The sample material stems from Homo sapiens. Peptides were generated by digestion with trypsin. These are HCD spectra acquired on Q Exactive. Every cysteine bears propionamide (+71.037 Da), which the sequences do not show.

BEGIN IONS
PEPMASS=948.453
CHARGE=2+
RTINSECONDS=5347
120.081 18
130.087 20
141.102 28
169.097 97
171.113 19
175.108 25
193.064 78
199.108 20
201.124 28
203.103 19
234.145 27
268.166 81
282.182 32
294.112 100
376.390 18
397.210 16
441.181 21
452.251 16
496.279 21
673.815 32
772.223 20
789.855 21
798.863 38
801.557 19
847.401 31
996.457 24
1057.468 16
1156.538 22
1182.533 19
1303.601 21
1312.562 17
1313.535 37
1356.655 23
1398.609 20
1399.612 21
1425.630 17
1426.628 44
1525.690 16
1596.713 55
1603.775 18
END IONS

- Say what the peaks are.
  - y1, 193.06
- y2, 294.11
- y3, 441.18
- y8, 996.46
- y9, 1182.53
- y11, 1398.61
- y13, 1596.71
- y13++, 798.86
- b2, 201.12
- b12, 1356.66
- y13-H2O++, 789.86
- b3-H2O, 282.18
- imm(F), 120.08
- y11 isotope, 1399.61

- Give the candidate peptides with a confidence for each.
  LSVPTSEWQRGDVFTC
ID confidence: firm

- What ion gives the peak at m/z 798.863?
  m/z: 798.863 | Ion: y13++ | Description: the last 13 residues (PTSEWQRGDVFTC), charge 2+

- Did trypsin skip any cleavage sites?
  The enzyme failed to cut after R10, giving a count of 1.

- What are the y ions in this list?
  y1, y2, y3, y8, y9, y11 and y13.

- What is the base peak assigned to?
  At m/z 294.112 the ion is y2, which denotes the last 2 residues (TC), charge 1+.